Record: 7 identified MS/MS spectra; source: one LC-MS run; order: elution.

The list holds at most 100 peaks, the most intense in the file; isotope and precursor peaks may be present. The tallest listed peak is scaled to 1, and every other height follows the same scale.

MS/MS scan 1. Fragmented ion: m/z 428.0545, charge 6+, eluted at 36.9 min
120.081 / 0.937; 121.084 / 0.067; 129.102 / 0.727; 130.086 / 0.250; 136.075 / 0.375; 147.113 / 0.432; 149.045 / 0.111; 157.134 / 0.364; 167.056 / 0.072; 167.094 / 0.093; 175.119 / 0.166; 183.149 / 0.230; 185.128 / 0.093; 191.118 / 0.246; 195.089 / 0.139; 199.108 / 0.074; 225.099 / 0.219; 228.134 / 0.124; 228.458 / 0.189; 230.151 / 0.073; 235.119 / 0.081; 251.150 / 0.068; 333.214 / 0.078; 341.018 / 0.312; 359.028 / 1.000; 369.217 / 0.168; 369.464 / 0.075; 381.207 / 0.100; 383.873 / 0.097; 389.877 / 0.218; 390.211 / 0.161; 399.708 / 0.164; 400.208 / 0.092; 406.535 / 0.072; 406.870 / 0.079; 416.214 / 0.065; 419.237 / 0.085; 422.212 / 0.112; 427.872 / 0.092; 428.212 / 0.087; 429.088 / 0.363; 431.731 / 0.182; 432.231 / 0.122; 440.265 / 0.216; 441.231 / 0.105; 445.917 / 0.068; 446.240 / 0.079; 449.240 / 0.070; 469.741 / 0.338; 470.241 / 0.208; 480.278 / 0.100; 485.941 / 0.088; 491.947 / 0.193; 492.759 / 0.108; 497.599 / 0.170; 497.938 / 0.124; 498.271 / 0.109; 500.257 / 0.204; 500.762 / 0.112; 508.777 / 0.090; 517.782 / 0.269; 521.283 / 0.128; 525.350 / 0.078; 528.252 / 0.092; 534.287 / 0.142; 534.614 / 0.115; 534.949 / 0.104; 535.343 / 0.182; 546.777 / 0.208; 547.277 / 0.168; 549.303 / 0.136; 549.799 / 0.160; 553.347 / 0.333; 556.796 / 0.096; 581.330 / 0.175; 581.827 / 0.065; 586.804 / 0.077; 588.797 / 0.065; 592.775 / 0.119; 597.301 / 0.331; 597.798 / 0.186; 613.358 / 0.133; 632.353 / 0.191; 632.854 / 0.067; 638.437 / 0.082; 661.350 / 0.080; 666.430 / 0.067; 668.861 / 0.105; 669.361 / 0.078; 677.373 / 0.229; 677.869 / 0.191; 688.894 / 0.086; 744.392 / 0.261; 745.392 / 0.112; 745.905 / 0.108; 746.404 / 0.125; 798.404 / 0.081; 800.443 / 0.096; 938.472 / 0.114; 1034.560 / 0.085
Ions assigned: y1 at 175.119; y3 at 419.237; y6^2+ at 381.207; y7^2+ at 431.731; y8^2+ at 500.257; y9^2+ at 556.796; y11^2+ at 677.373; y12^2+ at 745.905; y12^3+ at 497.599; y21^6+ at 416.214; y6-NH3 at 744.392; y11-NH3^2+ at 668.861; b10-H2O^2+ at 528.252; a2 at 191.118; immonium F at 120.081; immonium F 13C at 121.084; y7^2+ 13C at 432.231; y12^3+ 13C at 497.938; y12^3+ 13C2 at 498.271; y8^2+ 13C at 500.762; y11-NH3^2+ 13C at 669.361; y11^2+ 13C at 677.869; y6-NH3 13C at 745.392; y12^2+ 13C at 746.404
Putative IDs: {"AFSHSSNLTQHQLLHTGERPFR": "good"}
Share of listed intensity explained: 24%
Another precursor seems to contribute: VRVPTIPITKPHTMKPAPR (5+), giving y4 at 440.265; b5 at 553.347; b6 at 666.430; y7 at 800.443; y9 at 1034.560

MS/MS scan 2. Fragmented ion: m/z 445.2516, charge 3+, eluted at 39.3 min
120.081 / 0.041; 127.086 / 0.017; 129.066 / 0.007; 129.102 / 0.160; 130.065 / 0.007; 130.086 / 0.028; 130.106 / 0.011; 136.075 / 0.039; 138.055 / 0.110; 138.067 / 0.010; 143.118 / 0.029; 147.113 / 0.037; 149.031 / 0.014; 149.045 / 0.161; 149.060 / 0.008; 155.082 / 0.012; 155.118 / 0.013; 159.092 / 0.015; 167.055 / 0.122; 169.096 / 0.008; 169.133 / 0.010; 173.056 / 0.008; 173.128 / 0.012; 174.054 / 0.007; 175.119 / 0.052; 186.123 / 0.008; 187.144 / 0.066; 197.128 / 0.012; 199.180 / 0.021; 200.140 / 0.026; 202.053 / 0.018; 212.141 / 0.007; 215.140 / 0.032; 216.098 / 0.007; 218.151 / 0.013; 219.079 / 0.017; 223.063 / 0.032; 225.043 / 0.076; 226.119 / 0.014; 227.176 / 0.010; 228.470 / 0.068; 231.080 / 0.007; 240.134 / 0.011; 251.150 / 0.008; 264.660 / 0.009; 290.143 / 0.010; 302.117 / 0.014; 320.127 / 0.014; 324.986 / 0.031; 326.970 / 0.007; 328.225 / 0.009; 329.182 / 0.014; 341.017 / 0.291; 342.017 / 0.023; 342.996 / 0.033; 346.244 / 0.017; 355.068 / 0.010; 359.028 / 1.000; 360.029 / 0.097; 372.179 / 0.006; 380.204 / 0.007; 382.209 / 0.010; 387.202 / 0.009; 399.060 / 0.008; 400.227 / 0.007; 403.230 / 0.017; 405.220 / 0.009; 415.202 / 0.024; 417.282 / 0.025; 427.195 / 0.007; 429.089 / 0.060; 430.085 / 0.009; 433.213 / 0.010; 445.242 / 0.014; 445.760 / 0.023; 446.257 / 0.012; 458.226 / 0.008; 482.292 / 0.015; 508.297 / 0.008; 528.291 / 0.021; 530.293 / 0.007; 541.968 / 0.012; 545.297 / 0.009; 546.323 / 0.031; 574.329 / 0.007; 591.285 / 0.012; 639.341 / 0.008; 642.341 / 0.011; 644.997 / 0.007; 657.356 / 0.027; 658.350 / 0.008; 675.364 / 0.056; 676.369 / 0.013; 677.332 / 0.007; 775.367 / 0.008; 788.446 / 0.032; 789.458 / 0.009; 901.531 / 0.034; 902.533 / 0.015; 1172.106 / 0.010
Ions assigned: y1 at 147.113; y2 at 218.151; y3 at 346.244; y4 at 417.282; y5 at 546.323; y6 at 675.364; y7 at 788.446; y8 at 901.531; b2 at 219.079; b3 at 320.127; b4 at 433.213; y1-H2O at 129.102; y1-NH3 at 130.086; y2-H2O at 200.140; y5-H2O^2+ at 264.660; y6-H2O at 657.356; y6-H2O^2+ at 329.182; b2-CH4SO at 155.082; b3-H2O at 302.117; b4-H2O at 415.202; b5-CH4SO at 482.292; b5-H2O at 528.291; y1-H2O 13C at 130.106; y6 13C at 676.369; y8 13C at 902.533
Putative IDs: {"AM(+15.99)TILLEEAKAK": "good"}
Share of listed intensity explained: 19%

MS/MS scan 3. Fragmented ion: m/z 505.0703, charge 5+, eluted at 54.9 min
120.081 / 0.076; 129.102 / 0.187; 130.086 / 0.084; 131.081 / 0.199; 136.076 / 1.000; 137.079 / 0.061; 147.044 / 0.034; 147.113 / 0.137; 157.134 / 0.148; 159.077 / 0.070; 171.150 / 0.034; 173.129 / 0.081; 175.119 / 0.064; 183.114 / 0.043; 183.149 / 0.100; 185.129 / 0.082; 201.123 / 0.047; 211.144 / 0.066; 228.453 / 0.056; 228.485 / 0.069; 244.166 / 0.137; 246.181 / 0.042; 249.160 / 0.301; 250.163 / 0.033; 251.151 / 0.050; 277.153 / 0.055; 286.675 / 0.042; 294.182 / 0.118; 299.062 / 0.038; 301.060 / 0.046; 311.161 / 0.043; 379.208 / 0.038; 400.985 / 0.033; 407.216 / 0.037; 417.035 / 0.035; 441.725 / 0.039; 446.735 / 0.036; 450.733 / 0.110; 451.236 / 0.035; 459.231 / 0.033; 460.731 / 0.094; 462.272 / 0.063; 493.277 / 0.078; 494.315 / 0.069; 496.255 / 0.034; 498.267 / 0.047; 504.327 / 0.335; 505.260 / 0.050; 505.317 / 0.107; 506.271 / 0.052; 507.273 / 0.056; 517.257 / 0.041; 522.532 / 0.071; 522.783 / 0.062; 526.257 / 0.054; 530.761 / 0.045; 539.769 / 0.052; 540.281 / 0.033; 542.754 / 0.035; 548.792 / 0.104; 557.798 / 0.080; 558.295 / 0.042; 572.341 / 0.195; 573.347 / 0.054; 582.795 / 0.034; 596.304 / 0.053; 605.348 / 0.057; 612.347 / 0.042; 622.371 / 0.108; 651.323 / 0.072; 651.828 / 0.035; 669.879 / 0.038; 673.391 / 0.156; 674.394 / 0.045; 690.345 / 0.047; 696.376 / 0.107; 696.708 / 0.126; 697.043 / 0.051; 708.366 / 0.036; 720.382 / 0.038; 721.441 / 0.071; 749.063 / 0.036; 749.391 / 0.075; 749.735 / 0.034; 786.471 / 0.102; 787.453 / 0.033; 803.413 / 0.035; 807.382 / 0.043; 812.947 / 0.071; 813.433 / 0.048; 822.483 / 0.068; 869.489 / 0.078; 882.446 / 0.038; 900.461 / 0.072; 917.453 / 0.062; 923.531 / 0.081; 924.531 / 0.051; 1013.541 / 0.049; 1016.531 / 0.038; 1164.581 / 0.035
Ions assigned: y1 at 147.113; y2 at 246.181; y5 at 572.341; y5^2+ at 286.675; y6 at 673.391; y7 at 786.471; y8 at 923.531; y8^2+ at 462.272; y18^3+ at 696.376; y20^3+ at 749.063; b2 at 277.153; y1-H2O at 129.102; y1-NH3 at 130.086; a2 at 249.160; immonium Y at 136.076; immonium Y 13C at 137.079; a2 13C at 250.163; y5 13C at 573.347; y6 13C at 674.394; y18^3+ 13C at 696.708; y18^3+ 13C2 at 697.043; y20^3+ 13C at 749.391; y8 13C at 924.531
Putative IDs: {"YLSAPEREHLASMIHLTPTQVK": "good"}
Share of listed intensity explained: 39%

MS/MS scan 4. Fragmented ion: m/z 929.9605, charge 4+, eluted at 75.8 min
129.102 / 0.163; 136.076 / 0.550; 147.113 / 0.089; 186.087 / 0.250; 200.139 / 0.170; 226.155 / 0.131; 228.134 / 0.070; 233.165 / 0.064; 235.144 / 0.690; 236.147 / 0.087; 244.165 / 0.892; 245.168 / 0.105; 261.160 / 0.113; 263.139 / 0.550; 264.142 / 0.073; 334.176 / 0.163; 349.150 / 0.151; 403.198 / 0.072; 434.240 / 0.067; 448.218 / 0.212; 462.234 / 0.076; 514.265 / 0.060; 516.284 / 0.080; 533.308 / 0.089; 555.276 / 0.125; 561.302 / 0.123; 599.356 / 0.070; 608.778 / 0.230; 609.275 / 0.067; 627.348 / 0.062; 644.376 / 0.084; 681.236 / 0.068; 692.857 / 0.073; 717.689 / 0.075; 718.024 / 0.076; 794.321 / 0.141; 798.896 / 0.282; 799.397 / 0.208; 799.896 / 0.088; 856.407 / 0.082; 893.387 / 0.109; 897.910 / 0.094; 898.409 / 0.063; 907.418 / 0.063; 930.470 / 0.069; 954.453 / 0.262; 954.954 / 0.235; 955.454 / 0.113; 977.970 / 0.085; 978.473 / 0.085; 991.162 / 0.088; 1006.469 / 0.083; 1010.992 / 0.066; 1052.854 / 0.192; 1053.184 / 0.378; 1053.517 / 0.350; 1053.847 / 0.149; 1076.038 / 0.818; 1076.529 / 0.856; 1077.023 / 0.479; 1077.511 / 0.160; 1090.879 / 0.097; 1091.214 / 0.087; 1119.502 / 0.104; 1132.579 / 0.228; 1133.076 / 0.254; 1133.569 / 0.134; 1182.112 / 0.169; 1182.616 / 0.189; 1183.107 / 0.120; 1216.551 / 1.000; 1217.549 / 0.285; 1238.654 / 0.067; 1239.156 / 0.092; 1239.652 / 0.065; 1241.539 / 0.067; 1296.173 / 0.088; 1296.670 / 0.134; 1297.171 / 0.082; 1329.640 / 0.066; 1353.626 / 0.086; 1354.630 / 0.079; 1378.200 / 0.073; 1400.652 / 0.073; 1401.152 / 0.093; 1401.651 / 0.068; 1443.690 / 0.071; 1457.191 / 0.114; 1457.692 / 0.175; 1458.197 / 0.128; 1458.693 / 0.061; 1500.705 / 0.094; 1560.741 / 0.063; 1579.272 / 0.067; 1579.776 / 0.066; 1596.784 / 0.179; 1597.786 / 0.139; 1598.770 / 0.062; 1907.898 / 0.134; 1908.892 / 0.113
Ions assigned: y1 at 147.113; y2 at 244.165; y12^2+ at 692.857; y12^3+ at 462.234; y14 at 1596.784; y14^2+ at 798.896; y15^2+ at 856.407; y17^2+ at 977.970; y19^2+ at 1076.038; y19^3+ at 717.689; y20^2+ at 1132.579; y21^2+ at 1182.112; y22^2+ at 1238.654; y23^2+ at 1296.173; y28^3+ at 1052.854; b2 at 263.139; b3 at 334.176; b4 at 448.218; b5 at 561.302; b11 at 1241.539; y1-H2O at 129.102; y2-H2O at 226.155; a2 at 235.144; a5 at 533.308; internal AN at 186.087; internal NI-CO at 200.139; internal NI at 228.134; internal YAN at 349.150; internal PVKDD at 555.276; immonium Y at 136.076; a2 13C at 236.147; y2 13C at 245.168; b2 13C at 264.142; y19^3+ 13C at 718.024; y14^2+ 13C at 799.397; y14^2+ 13C2 at 799.896; y17^2+ 13C at 978.473; y28^3+ 13C at 1053.184; y28^3+ 13C2 at 1053.517; y28^3+ 13C3 at 1053.847; y20^2+ 13C at 1133.076; y20^2+ 13C2 at 1133.569; y21^2+ 13C at 1182.616; y22^2+ 13C at 1239.156; y22^2+ 13C2 at 1239.652; y23^2+ 13C at 1296.670; y23^2+ 13C2 at 1297.171; y14 13C at 1597.786
Putative IDs: {"VYANIGEDTYDIVIPVKDDPDEGEARLENEIPK": "firm"}
Share of listed intensity explained: 57%

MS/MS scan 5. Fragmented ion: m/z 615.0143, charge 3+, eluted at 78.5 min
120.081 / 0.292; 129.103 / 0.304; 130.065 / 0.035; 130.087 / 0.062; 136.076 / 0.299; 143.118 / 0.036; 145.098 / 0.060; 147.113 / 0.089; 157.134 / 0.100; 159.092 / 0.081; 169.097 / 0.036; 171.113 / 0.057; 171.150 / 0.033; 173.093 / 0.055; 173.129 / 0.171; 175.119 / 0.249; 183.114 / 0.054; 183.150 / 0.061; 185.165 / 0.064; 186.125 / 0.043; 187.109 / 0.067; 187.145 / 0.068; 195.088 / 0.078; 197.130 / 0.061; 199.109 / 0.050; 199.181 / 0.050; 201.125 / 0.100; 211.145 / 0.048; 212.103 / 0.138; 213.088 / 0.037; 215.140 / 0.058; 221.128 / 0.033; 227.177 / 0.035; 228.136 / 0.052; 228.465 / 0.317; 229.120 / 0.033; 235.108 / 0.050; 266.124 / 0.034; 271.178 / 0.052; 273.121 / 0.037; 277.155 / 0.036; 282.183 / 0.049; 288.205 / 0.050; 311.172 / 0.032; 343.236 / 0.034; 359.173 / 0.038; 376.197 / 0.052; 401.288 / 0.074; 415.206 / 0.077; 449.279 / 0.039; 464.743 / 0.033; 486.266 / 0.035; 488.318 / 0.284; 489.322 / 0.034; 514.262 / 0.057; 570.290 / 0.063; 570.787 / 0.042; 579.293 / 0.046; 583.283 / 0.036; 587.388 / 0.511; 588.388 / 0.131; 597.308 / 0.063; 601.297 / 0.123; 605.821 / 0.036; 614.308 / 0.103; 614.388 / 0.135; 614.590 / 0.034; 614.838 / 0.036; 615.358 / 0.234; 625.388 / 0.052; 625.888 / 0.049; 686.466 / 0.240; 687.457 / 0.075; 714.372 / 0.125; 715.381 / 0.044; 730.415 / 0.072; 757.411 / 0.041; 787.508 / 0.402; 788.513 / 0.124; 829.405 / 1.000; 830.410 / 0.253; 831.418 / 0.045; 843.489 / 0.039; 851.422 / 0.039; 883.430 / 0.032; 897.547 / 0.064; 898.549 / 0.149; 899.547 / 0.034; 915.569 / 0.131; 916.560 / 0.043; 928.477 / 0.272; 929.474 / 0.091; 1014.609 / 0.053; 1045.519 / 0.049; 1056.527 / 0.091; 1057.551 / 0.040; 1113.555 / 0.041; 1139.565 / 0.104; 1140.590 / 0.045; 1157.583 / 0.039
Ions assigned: y1 at 175.119; y2 at 288.205; y3 at 401.288; y4 at 488.318; y5 at 587.388; y6 at 686.466; y7 at 787.508; y8 at 915.569; b4 at 514.262; b5 at 601.297; b6 at 714.372; b7 at 829.405; b7^2+ at 415.206; b8 at 928.477; b8^2+ at 464.743; b9 at 1056.527; b10 at 1157.583; b10^2+ at 579.293; y2-NH3 at 271.178; y8-H2O at 897.547; y8-NH3 at 898.549; y8-H2O^2+ at 449.279; b2-NH3^2+ at 120.081; b5-H2O at 583.283; b10-H2O at 1139.565; b10-H2O^2+ at 570.290; a4 at 486.266; internal VS-H2O at 169.097; internal SL-CO at 173.129; internal SL-H2O at 183.114; internal VS at 187.109; internal LL-CO at 199.181; internal SL at 201.125; internal LL at 227.177; internal VQ at 228.136; internal LD at 229.120; y4 13C at 489.322; b10-H2O^2+ 13C at 570.787; y5 13C at 588.388; b6 13C at 715.381; y7 13C at 788.513; b7 13C at 830.410; b7 13C2 at 831.418; y8-NH3 13C at 899.547; b8 13C at 929.474
Putative IDs: {"VREESLDVQTVVSLLR": "firm"}
Share of listed intensity explained: 60%

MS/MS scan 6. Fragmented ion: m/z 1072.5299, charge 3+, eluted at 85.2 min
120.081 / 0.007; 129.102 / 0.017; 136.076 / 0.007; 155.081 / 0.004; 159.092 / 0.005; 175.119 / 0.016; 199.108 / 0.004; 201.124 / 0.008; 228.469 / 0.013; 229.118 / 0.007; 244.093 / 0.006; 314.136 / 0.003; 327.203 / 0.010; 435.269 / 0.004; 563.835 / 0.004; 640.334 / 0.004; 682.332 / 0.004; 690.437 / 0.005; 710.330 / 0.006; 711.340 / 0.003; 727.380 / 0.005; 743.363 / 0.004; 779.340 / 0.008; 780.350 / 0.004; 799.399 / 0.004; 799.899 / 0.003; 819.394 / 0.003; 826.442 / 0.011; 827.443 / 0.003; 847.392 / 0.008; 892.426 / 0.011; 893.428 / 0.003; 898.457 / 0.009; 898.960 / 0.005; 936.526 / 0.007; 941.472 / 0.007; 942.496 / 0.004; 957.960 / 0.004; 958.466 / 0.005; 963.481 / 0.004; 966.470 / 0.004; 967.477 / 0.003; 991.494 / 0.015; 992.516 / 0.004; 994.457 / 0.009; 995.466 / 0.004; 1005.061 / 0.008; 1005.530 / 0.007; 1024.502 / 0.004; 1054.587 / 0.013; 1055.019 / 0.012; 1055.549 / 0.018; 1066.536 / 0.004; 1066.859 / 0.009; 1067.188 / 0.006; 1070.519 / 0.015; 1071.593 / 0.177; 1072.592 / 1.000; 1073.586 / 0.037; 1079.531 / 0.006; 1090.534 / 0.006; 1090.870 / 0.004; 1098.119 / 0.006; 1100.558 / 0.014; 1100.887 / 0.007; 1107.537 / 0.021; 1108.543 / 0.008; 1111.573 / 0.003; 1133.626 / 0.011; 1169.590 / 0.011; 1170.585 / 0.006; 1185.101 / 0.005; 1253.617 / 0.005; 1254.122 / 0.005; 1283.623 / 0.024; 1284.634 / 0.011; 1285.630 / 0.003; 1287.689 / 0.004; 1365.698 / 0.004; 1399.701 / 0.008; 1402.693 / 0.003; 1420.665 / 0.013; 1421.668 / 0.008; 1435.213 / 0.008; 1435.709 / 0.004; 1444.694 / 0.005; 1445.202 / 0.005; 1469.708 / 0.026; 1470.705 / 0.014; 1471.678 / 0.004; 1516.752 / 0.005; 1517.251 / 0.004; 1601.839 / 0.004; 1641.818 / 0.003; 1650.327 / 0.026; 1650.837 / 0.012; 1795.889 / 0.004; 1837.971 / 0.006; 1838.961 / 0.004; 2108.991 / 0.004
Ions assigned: y1 at 175.119; y3 at 435.269; y5 at 727.380; y6 at 826.442; y7 at 941.472; y8 at 1070.519; y9 at 1169.590; y10 at 1283.623; y11 at 1469.708; y12^2+ at 799.399; y14 at 1795.889; y14^2+ at 898.457; y17 at 2108.991; y17^2+ at 1055.019; y18^2+ at 1111.573; y19^2+ at 1185.101; y20^2+ at 1253.617; y24^2+ at 1444.694; b2 at 229.118; b7 at 710.330; b8 at 847.392; b9 at 994.457; b10 at 1107.537; b13 at 1420.665; b17-H2O^2+ at 957.960; a2 at 201.124; a7 at 682.332; a8 at 819.394; p-H2O^3+ at 1066.536; p-NH3^3+ at 1066.859; internal PT at 199.108; internal PSE at 314.136; internal PTK at 327.203; internal PSEPTK at 640.334; immonium F at 120.081; immonium Y at 136.076; immonium W at 159.092; b7 13C at 711.340; y12^2+ 13C at 799.899; y6 13C at 827.443; y14^2+ 13C at 898.960; b17-H2O^2+ 13C at 958.466; b9 13C at 995.466; p-NH3^3+ 13C at 1067.188; b10 13C at 1108.543; y9 13C at 1170.585; y20^2+ 13C at 1254.122; y10 13C at 1284.634; y10 13C2 at 1285.630; b13 13C at 1421.668; y24^2+ 13C at 1445.202; y11 13C at 1470.705
Putative IDs: {"DLVGMGHHFLPSEPTKWNVEDVYEFIR": "firm"}
Share of listed intensity explained: 21%

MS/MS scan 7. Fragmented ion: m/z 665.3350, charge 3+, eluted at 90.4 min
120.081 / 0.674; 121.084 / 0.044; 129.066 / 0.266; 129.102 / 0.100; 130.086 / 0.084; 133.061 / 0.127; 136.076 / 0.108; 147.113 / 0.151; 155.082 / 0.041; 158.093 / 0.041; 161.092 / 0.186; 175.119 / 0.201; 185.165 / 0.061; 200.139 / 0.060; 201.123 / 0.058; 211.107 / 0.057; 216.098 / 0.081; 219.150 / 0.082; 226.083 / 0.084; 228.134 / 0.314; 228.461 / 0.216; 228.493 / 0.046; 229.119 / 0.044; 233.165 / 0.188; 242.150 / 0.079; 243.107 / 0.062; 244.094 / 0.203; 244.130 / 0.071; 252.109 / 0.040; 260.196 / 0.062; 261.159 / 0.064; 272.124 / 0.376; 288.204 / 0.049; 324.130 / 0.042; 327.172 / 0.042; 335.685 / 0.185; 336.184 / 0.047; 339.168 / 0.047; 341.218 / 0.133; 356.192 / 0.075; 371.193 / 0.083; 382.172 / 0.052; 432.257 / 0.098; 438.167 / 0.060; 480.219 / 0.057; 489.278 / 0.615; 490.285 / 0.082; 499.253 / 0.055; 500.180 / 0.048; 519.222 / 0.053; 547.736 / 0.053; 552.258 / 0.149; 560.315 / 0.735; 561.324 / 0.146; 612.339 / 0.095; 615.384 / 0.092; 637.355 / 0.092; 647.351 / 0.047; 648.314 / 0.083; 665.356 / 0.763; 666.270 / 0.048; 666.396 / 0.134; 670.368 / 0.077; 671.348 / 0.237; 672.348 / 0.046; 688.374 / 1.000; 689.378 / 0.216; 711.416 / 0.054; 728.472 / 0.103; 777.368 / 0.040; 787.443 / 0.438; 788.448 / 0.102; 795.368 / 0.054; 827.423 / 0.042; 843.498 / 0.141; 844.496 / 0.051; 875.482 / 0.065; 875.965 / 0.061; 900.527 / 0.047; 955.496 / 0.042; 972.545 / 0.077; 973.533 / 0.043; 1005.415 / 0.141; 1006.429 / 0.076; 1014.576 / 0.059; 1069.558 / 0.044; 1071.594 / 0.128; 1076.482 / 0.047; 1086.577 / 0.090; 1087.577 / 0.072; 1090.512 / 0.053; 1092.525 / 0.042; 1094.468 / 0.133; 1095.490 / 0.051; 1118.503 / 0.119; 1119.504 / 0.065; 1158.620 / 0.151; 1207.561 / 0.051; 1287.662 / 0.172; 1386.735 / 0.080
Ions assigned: y1 at 175.119; y6 at 787.443; y7 at 900.527; b2 at 243.107; b9 at 1094.468; b9^2+ at 547.736; b10 at 1207.561; y1-NH3 at 158.093; b2-NH3 at 226.083; b9-H2O at 1076.482; immonium F at 120.081; immonium Y at 136.076; immonium F 13C at 121.084; y6 13C at 788.448
Putative IDs: {"QNM(+15.99)FLHGSYILREDVR": "good"}
Share of listed intensity explained: 16%

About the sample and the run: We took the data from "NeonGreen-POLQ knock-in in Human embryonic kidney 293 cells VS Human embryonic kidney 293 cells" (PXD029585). The sample derives from Homo sapiens. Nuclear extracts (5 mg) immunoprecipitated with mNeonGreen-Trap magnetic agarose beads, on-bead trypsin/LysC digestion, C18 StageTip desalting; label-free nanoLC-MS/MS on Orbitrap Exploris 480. Experimental condition: strain: HEK-293T; material: nuclear extract; extract: mNeonGreen-Trap immunoprecipitation. Protease used: trypsin. For these measurements the instrument was Orbitrap Exploris 480 and fragmentation was done by HCD.